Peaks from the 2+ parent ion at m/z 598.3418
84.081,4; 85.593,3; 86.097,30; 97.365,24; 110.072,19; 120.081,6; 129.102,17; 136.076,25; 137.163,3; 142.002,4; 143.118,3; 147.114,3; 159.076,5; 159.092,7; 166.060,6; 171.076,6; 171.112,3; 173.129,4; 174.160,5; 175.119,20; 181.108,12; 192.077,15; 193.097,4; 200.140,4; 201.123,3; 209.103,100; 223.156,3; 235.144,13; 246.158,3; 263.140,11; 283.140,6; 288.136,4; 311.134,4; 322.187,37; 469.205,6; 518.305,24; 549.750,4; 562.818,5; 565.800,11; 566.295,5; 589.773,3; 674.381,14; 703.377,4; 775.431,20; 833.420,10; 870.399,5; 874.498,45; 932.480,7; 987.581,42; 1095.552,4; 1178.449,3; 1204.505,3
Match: AHIVTPSITTR (99%)
Molecular formula: C52H90N16O16; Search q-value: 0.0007; Source protein: Malate dehydrogenase (Oxaloacetate-decarboxylating) (NADP(+))., Phosphate acetyltransferase (Pden_2224, A1B472); Observed mass: 1194.669 Da; Residues the ladder does not order: P6-T10
Peak assignments:
84.081,4 (?); 85.593,3 (?); 86.097,30 (imm L/I); 97.365,24 (?); 110.072,19 (imm H); 120.081,6 (?); 129.102,17 (?); 136.076,25 (?); 137.163,3 (?); 142.002,4 (?); 143.118,3 (?); 147.114,3 (?); 159.076,5 (?); 159.092,7 (?); 166.060,6 (?); 171.076,6 (?); 171.112,3 (?); 173.129,4 (int(VT-CO)); 174.160,5 (?); 175.119,20 (y1); 181.108,12 (a2); 192.077,15 (?); 193.097,4 (?); 200.140,4 (?); 201.123,3 (int(VT)); 209.103,100 (b2); 223.156,3 (?); 235.144,13 (?); 246.158,3 (?); 263.140,11 (?); 283.140,6 (?); 288.136,4 (?); 311.134,4 (?); 322.187,37 (b3); 469.205,6 (?); 518.305,24 (?); 549.750,4 (?); 562.818,5 (y10(2+)); 565.800,11 (?); 566.295,5 (?); 589.773,3 (?); 674.381,14 (y6); 703.377,4 (?); 775.431,20 (y7); 833.420,10 (?); 870.399,5 (?); 874.498,45 (y8); 932.480,7 (?); 987.581,42 (y9); 1095.552,4 (?); 1178.449,3 (?); 1204.505,3 (?)

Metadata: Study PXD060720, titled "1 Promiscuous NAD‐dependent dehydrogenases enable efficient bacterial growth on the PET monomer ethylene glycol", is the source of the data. The analysed material came from Paracoccus denitrificans SD1. Conditions of this sample: material: cells. Digestion: trypsin. Setup: Orbitrap Exploris 480, HCD.